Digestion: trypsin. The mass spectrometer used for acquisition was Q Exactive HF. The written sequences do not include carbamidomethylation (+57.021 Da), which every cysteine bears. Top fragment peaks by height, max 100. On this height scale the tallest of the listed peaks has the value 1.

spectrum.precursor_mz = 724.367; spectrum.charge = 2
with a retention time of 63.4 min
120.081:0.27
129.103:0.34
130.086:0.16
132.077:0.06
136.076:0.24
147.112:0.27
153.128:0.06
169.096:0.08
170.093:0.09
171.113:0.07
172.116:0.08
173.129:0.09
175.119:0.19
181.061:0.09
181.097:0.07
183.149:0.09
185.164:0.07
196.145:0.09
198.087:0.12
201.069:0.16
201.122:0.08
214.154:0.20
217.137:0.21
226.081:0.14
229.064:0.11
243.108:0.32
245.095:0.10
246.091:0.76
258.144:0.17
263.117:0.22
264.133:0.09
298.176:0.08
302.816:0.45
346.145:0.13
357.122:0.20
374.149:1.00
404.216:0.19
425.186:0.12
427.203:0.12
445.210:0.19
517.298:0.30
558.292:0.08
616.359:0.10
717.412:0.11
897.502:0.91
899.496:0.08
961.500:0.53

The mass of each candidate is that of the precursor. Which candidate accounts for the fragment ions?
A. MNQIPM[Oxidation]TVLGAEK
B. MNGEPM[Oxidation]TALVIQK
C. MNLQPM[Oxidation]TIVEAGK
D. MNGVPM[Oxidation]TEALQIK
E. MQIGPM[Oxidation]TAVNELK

MNQIPM[Oxidation]TVLGAEK, choice A.

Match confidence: 99%
Fragment annotation:
| m/z | ion |
|---|---|
| 129.103 | y1-H2O |
| 130.086 | y1-NH3 |
| 147.112 | y1 |
| 171.113 | internal LG |
| 173.129 | internal TV-CO |
| 201.122 | internal TV |
| 229.064 | b2-NH3 |
| 243.108 | internal NQ |
| 245.095 | internal PM[Oxidation] |
| 246.091 | b2 |
| 258.144 | y2-H2O |
| 346.145 | internal PM[Oxidation]T |
| 357.122 | b3-NH3 |
| 374.149 | b3 |
| 404.216 | y4 |
| 445.210 | internal PM[Oxidation]TV |
| 517.298 | y5 |
| 558.292 | internal PM[Oxidation]TVL |
| 616.359 | y6 |
| 717.412 | y7 |
| 897.502 | y9-CH4SO |
| 961.500 | y9 |